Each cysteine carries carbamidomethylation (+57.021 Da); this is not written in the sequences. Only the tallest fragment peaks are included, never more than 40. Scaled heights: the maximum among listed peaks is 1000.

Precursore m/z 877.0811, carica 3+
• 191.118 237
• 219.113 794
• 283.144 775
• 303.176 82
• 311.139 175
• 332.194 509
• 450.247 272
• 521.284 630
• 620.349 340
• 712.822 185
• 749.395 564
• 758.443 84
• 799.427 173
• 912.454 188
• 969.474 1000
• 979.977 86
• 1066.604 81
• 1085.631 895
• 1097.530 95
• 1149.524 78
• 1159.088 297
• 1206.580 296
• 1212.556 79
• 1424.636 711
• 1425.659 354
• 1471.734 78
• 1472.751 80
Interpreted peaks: 969.474 y9+ | 219.113 b2+ | 1424.636 y13+ | 521.284 y5+ | 749.395 y7+ | 332.194 b3+ | 620.349 y6+ | 450.247 y4+ | 191.118 a2+ | 912.454 y8+ | 712.822 y13++ | 1097.530 y10+ | 303.176 y3+ | 1212.556 y11+ | 1149.524 y21++
Sequence: FALSAAKVEQCPDDQGYEVAFAGR (confident)
Formula: C115H173N31O38S
Monoisotopic mass: 2628.2279 Da
Precursor mass error: -2.4 ppm
Share of listed intensity explained: 63%
Bond coverage: 12 of 23
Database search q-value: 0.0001
Organism: Pseudomonas putida
Measured neutral mass: 2628.221 Da
Order taken from the database: F1-A2, S4-C11, P12-D13, A22-R24

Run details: Biological source: Pseudomonas putida KT2440. Recorded for this sample: strain: PaW85 (KT2440 isogenic); material: whole cells; genotype: truA deletion; medium: M9 glucose + casamino acids; time: mid-log phase. Proteins were digested with trypsin. Data acquired on LTQ Orbitrap XL.